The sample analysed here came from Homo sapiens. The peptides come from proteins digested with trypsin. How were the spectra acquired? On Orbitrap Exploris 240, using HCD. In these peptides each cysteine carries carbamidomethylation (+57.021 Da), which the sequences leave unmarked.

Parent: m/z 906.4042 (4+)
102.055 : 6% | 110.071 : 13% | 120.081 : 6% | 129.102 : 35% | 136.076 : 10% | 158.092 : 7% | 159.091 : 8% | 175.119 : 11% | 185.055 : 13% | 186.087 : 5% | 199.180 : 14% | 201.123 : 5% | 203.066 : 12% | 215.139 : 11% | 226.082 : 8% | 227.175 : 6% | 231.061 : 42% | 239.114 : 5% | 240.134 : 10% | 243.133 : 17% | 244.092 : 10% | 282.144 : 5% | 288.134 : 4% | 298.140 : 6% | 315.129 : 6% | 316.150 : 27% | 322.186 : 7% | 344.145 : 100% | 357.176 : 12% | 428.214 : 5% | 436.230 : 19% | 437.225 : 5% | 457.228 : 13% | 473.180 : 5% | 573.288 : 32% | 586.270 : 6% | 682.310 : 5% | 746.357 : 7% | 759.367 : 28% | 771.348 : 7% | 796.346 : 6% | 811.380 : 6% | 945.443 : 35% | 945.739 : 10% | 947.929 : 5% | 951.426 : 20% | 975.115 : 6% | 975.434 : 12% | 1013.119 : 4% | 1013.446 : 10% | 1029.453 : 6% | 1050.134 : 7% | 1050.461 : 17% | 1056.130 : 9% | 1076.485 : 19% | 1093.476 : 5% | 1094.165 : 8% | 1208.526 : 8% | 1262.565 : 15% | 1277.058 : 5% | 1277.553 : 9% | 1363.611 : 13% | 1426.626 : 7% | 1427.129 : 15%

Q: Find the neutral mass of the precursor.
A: The expression (m/z − 1.00728) × 4 evaluates to 3621.588 Da.

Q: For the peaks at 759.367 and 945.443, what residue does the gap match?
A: The difference is 186.076, which corresponds to tryptophan (W), residue mass 186.079.

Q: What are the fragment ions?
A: {"175.119": "y1", "322.186": "y2", "436.230": "y3", "573.288": "y4", "759.367": "y5", "945.443": "y6", "1076.485": "y7", "1262.565": "y8", "1363.611": "y9", "682.310": "y9²⁺", "746.357": "y10²⁺", "1093.476": "y16²⁺", "1208.526": "y18²⁺", "1277.058": "y19²⁺", "1426.626": "y22²⁺", "951.426": "y22³⁺", "1013.119": "y24³⁺", "1056.130": "y25³⁺", "231.061": "b2", "344.145": "b3", "457.228": "b4", "586.270": "b5", "771.348": "b7", "158.092": "y1-NH3", "203.066": "a2", "316.150": "a3", "186.087": "int NA", "199.180": "int II-CO", "215.139": "int IE-CO", "226.082": "int EN-H2O", "227.175": "int II", "239.114": "int TH", "243.133": "int IE", "244.092": "int EN", "288.134": "int TW", "315.129": "int ENA", "357.176": "int IEN", "428.214": "int IENA", "102.055": "imm. E", "110.071": "imm. H", "120.081": "imm. F", "136.076": "imm. Y", "159.091": "imm. W", "1013.446": "y24³⁺ 13C", "1277.553": "y19²⁺ 13C", "1427.129": "y22²⁺ 13C"}

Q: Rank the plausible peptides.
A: DDIIENAPTTHTEEYSGEEKTWMWWHNFR
Assignment confidence: near certain

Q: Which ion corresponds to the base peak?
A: For m/z 344.145, the assignment is b3: the first 3 residues (DDI), charge 1+.

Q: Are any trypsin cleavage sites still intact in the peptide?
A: 1: after K20.